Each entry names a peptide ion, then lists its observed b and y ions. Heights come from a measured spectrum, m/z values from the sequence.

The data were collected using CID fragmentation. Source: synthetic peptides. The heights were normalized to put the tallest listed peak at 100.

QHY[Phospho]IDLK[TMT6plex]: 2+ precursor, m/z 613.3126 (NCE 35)
359.239 1 y4^2
376.276 23 y1
480.754 2 y5^2
489.360 17 y2
509.154 1 b3
549.283 5 y6^2
604.387 100 y3
717.471 7 y4
737.265 2 b5
850.349 4 b6
960.500 7 y5
1097.559 3 y6

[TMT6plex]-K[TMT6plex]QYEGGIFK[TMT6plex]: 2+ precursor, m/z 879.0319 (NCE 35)
375.739 2 y5^2
376.276 40 y1
504.300 4 b4^2
523.344 51 y2
532.811 2 b5^2
561.321 13 b6^2
587.428 57 b1
617.863 10 b7^2
636.428 8 y3
691.398 7 b8^2
693.450 16 y4
715.487 41 b2
750.471 100 y5
879.514 1 y6
1007.593 84 b4
1042.577 41 y7
1064.614 14 b5
1121.635 26 b6
1170.636 39 y8
1234.720 45 b7
1381.788 39 b8

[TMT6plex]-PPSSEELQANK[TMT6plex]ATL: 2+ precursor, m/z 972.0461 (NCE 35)
487.795 3 y7^2
511.308 4 b3
544.337 1 y8^2
598.340 7 b4
608.859 1 y9^2
661.445 11 y4
673.380 3 y10^2
716.896 3 y11^2
727.382 20 b5
775.488 20 y5
820.456 100 b11^2
846.525 28 y6
856.425 93 b6
906.499 83 b13^2
974.583 3 y7
1087.667 23 y8
1097.568 28 b8
1168.605 20 b9
1216.710 17 y9
1282.648 15 b10
1345.752 6 y10
1432.785 8 y11
1519.817 6 y12
1616.869 21 y13

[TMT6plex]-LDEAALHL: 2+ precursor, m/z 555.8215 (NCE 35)
269.161 27 y2
343.254 1 b1
382.245 4 y3
453.282 1 y4
458.281 12 b2
490.274 95 b7^2
524.319 11 y5
587.324 7 b3
653.362 5 y6
658.361 7 b4
729.398 37 b5
842.482 100 b6

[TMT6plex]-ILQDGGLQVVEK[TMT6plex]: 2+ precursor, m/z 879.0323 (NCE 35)
343.254 19 b1
376.276 21 y1
456.338 17 b2
505.318 22 y2
584.397 15 b3
604.387 26 y3
699.424 100 b4
703.455 15 y4
707.909 1 y11^2
756.445 5 b5
813.467 16 b6
831.514 14 y5
926.551 14 b7
944.598 6 y6
1001.619 6 y7
1054.609 20 b8
1058.641 99 y8
1153.678 19 b9
1173.668 22 y9
1252.746 16 b10
1301.726 13 y10
1381.789 18 b11
1414.810 25 y11

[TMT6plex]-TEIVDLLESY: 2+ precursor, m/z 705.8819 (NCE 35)
269.113 45 y2
398.156 24 y3
511.240 28 y4
573.345 17 b3
624.324 14 y5
672.413 34 b4
739.351 14 y6
787.440 24 b5
838.419 7 y7
900.524 93 b6
1013.608 100 b7
1142.651 97 b8

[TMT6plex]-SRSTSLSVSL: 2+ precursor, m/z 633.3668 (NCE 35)
219.134 7 y2
317.202 2 b1
374.711 2 b5^2
431.253 6 b6^2
473.303 2 b2
475.269 44 y9^2
524.303 52 b8^2
560.335 2 b3
567.819 100 b9^2
605.350 14 y6
748.415 2 b5
861.499 6 b6
948.531 12 b7
949.531 6 y9
1047.600 13 b8
1134.632 1 b9

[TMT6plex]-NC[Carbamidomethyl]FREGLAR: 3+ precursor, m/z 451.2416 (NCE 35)
175.119 16 y1
246.156 7 y2
344.213 8 b1
351.206 3 y6^2
359.240 5 y3
404.210 23 b4^2
416.262 40 y4
424.741 7 y7^2
468.732 9 b5^2
497.242 10 b6^2
504.244 34 b2
545.304 38 y5
553.784 63 b7^2
589.303 100 b8^2
651.312 10 b3

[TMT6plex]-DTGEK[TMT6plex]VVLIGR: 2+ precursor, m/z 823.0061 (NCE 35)
345.224 5 y3
458.309 3 y4
495.287 1 b5^2
507.355 5 y7^2
544.821 5 b6^2
557.377 2 y5
594.355 8 b7^2
600.387 2 y9^2
632.309 4 b4
650.897 100 b8^2
656.445 2 y6
707.440 11 b9^2
735.950 6 b10^2
989.567 2 b5
1013.703 5 y7
1088.635 3 b6
1142.746 1 y8
1187.704 4 b7
1199.767 2 y9
1300.815 9 y10
1413.872 2 b9
1470.893 4 b10

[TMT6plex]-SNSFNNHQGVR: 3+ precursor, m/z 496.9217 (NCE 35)
175.119 16 y1
230.137 21 y4^2
274.187 6 y2
298.667 18 y5^2
317.202 4 b1
331.209 47 y3
355.688 9 y6^2
412.710 13 y7^2
431.245 16 b2
459.267 84 y4
486.244 100 y8^2
515.749 29 b7^2
518.277 40 b3
579.778 37 b8^2
586.781 10 y10^2
596.326 34 y5
608.289 10 b9^2
657.823 29 b10^2
665.346 32 b4
710.369 21 y6
779.389 21 b5
824.412 16 y7
893.431 16 b6

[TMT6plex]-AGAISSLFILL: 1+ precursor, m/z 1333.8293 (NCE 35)
429.266 4 b3
542.350 6 b4
629.382 5 b5
716.414 7 b6
829.498 16 b7
905.571 1 y8
976.608 44 y9
1033.629 1 y10
1089.651 85 b9
1202.735 100 b10

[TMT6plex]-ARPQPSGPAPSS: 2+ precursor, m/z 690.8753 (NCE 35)
290.135 41 y3
301.207 2 b1
361.172 3 y4
433.756 6 b6^2
457.308 15 b2
458.225 7 y5
510.793 24 b8^2
515.246 7 y6
546.312 84 b9^2
554.361 2 b3
594.838 24 b10^2
602.278 2 y7
638.354 63 b11^2
699.331 12 y8
827.389 1 y9
866.505 23 b6
923.526 27 b7
924.442 11 y10
1020.579 2 b8
1080.543 11 y11
1091.616 100 b9

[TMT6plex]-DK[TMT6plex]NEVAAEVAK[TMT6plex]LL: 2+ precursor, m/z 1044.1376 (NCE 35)
345.197 4 b1
558.327 3 b6^2
571.871 1 y9^2
593.845 2 b7^2
602.444 9 y3
658.367 6 b8^2
673.481 12 y4
702.455 6 b2
707.901 3 b9^2
743.419 4 b10^2
772.549 13 y5
816.498 10 b3
872.043 100 y12^2
901.592 10 y6
922.048 81 b11^2
945.541 21 b4
972.629 10 y7
978.590 56 b12^2
1044.609 3 b5
1115.646 10 b6
1142.735 13 y9
1186.683 7 b7
1271.777 5 y10
1315.726 18 b8
1385.820 6 y11
1414.794 13 b9
1485.831 11 b10
1743.078 4 y12